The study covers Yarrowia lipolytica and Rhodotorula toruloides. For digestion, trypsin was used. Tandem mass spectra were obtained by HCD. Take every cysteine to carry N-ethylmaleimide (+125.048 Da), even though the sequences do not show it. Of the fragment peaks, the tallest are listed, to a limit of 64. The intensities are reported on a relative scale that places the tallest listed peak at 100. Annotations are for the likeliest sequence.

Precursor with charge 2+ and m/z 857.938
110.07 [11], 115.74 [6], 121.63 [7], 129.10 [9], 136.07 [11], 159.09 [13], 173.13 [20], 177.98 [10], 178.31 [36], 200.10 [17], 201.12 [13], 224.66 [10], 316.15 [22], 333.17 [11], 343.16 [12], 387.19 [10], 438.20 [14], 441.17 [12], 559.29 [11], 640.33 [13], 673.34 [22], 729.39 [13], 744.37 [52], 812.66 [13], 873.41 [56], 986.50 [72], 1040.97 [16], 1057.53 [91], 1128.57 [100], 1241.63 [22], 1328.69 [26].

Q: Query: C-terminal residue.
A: R = arginine.

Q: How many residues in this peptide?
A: Residue count: 17.

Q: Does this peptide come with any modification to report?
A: No modification to report.

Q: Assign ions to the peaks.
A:
559.29	y5
673.34	y6 +N
744.37	y7 +A
873.41	y8 +E
986.50	y9 +L
1057.53	y10 +A
1128.57	y11 +A
1328.69	y13 +SL
201.12	b2 +SL
316.15	b3 +D
387.19	b4 +A
640.33	b7-H2O
173.13	a2
200.10	int AQ

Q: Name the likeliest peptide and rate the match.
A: SLDASLAALEANANAQR
How sure: 0.99

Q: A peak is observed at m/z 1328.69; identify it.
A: m/z 1328.69 corresponds to y13, i.e. the last 13 residues (SLAALEANANAQR), charge 1+.